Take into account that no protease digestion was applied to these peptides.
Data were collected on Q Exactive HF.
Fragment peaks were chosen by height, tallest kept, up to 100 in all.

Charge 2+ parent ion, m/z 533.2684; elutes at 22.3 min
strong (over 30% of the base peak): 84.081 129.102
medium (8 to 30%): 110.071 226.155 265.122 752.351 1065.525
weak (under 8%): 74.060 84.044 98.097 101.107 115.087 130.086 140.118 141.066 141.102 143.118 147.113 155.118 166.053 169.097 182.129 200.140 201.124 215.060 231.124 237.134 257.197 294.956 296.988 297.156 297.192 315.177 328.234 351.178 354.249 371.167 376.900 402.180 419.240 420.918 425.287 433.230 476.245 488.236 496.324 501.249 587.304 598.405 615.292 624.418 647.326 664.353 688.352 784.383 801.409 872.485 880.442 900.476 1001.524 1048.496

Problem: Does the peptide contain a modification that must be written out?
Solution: Yes. To be listed: oxidation on M9.

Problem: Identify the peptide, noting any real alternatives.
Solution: NAKHNVHVM[+15.9949] (very strong, 99%)

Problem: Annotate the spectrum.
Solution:
- immonium K-NH3, 84.081
- immonium K, 101.107
- immonium H, 110.071
- y_1, 166.053
- y_2-CH4SO, 201.124
- y_2, 265.122
- b_3-NH3, 297.156
- internal HNV, 351.178
- y_3, 402.180
- b_4-H2O, 433.230
- y_8^2, 476.245
- internal HNVH, 488.236
- y_4, 501.249
- y_5, 615.292
- b_6-NH3, 647.326
- b_6, 664.353
- y_6-CH4SO, 688.352
- y_6, 752.351
- b_7-NH3, 784.383
- b_7, 801.409
- a_8, 872.485
- y_7, 880.442
- b_8, 900.476
- p, 1065.525

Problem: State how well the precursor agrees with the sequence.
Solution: The expected m/z is 533.2666, making the error +3.5 ppm.

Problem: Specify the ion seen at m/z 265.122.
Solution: The ion at m/z 265.122 is y_2, corresponding to the last 2 residues (VM), charge 1+.